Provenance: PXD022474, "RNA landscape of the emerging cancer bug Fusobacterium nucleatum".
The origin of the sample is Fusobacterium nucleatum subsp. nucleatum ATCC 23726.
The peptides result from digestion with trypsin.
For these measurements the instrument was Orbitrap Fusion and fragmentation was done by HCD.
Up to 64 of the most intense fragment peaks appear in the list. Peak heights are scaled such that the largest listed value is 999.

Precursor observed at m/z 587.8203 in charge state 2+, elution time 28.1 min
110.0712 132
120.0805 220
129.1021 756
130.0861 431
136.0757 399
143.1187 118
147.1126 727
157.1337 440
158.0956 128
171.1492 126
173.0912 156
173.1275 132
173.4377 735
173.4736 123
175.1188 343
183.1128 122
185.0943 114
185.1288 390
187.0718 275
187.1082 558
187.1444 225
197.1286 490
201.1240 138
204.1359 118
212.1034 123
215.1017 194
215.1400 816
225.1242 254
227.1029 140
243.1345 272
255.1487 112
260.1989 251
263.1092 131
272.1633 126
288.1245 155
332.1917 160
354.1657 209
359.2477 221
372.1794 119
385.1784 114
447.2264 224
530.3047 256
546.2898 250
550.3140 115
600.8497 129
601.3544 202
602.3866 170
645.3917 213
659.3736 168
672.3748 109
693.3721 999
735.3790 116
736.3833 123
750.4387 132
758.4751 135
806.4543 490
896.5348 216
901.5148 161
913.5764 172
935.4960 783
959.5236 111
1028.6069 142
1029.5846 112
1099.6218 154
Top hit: ETGELTLNLGK
Confidence: 90%
Not ruled out: none close
Mods: none | Formula: C50H87N13O19 | Monoisotopic mass: 1173.6241 Da | Backbone bonds with an ion: 4 of 10 | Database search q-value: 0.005 | Species: Fusobacterium nucleatum | Stretches of unproven order: E1-E4, T6-L9
Matched peaks:
- y1-H2O, 129.1021
- y1, 147.1126
- y2-NH3, 187.1082
- y1-NH3, 130.0861
- y6, 645.3917
- y7, 758.4751
- y2, 204.1359